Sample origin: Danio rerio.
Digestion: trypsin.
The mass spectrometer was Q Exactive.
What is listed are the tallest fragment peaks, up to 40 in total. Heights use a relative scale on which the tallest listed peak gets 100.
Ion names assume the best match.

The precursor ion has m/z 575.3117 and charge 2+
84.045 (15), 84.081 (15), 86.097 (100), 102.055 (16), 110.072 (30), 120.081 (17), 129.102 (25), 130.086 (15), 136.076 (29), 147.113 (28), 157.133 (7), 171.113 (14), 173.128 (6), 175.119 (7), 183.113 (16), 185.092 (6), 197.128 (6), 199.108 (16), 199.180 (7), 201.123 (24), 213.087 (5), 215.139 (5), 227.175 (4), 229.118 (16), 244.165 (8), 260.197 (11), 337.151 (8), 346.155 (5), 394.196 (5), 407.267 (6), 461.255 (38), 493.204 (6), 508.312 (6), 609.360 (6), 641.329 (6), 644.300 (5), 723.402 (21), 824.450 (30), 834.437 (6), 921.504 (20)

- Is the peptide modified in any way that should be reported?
  None.

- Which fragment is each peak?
  immonium K-NH3 (84.081); immonium L/I (86.097); immonium F (120.081); y1-H2O (129.102); y1-NH3 (130.086); y1 (147.113); int(PT-CO) (171.113); int(DP-CO) (185.092); int(PT) (199.108); a2 (201.123); int(DP) (213.087); b2 (229.118); y2 (260.197); y3 (407.267); y8^2 (461.255); y4 (508.312); y5 (609.360); y6 (723.402); y7 (824.450); y8 (921.504)

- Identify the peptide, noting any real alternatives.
  LDPTNTTFLK
Match probability: 99%